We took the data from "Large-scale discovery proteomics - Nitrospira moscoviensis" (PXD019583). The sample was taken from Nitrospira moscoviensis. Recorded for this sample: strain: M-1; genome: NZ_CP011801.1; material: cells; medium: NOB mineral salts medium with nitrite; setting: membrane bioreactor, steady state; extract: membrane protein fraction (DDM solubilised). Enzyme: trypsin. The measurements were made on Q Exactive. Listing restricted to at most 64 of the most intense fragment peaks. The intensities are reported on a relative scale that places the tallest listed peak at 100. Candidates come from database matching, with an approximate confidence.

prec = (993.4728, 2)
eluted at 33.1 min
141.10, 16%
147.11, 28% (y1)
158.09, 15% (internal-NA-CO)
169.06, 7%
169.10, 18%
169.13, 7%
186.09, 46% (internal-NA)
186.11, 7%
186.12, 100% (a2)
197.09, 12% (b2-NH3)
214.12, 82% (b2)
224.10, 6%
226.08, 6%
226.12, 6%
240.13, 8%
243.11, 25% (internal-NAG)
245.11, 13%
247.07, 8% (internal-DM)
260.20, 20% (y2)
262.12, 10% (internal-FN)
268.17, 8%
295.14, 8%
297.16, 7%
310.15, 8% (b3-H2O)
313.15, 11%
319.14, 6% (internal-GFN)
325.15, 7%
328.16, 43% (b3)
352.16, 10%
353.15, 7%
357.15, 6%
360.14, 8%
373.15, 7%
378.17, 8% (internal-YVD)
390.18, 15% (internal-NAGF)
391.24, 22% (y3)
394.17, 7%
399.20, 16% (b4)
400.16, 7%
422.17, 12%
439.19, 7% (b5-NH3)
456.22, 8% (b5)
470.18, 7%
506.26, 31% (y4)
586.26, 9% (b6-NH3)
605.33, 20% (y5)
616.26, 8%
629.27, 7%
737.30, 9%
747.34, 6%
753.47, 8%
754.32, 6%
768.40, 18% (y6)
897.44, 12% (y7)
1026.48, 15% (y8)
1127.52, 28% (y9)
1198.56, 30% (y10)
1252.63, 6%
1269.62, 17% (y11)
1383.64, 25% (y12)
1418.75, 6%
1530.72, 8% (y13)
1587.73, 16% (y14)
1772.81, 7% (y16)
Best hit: NVNAGFNAATEEYVDMIK 99%
Elemental formula: C86H132N22O30S
Monoisotopic mass: 1984.9200 Da
Precursor error: +5.5 ppm
Cleavages seen: 16 of 17
Protein match: Chaperonin GroEL (groEL, A0A0K2G9S5)
Precursor neutral mass: 1984.931 Da
Residues the ladder does not order: N1-V2